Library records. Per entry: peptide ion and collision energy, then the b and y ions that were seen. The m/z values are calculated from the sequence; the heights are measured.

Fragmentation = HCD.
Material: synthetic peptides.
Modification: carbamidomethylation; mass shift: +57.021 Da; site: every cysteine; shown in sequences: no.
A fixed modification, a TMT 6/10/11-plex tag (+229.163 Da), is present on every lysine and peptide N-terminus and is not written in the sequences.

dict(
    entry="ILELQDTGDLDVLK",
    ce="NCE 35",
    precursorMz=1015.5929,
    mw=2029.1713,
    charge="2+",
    msms=[(343.254, 90, "b1"), (376.276, 93, "y1"), (456.338, 55, "b2"), (489.360, 51, "y2"), (585.381, 100, "b3"), (588.428, 85, "y3"), (698.465, 49, "b4"), (703.455, 20, "y4"), (816.539, 53, "y5"), (826.524, 34, "b5"), (931.566, 8, "y6"), (941.551, 64, "b6"), (988.588, 21, "y7"), (1042.598, 11, "b7"), (1089.635, 43, "y8"), (1099.620, 4, "b8"), (1204.662, 25, "y9"), (1214.647, 32, "b9"), (1327.731, 6, "b10"), (1332.721, 19, "y10"), (1442.758, 32, "b11"), (1445.805, 21, "y11"), (1541.826, 10, "b12"), (1574.848, 9, "y12"), (1654.910, 8, "b13"), (1687.932, 13, "y13")]
)

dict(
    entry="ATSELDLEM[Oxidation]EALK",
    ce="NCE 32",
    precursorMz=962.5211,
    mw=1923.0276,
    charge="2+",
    msms=[(301.207, 38, "b1"), (376.276, 77, "y1"), (402.255, 23, "b2"), (489.287, 15, "b3"), (489.360, 31, "y2"), (560.397, 38, "y3"), (618.330, 46, "b4"), (689.440, 15, "y4"), (731.414, 31, "b5"), (836.475, 8, "y5"), (846.441, 100, "b6"), (959.525, 23, "b7"), (1078.602, 15, "y7"), (1088.567, 38, "b8"), (1435.682, 8, "b11")]
)

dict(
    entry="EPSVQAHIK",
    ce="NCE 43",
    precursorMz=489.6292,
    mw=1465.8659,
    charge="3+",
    msms=[(313.713, 15, "y3^2+"), (349.232, 2, "y4^2+"), (359.213, 60, "b1"), (376.276, 100, "y1"), (456.266, 7, "b2"), (489.360, 85, "y2"), (543.298, 64, "b3"), (554.837, 1, "y8^2+"), (626.419, 19, "y3"), (642.366, 37, "b4"), (697.456, 11, "y4"), (770.425, 31, "b5"), (825.514, 1, "y5"), (841.462, 15, "b6")]
)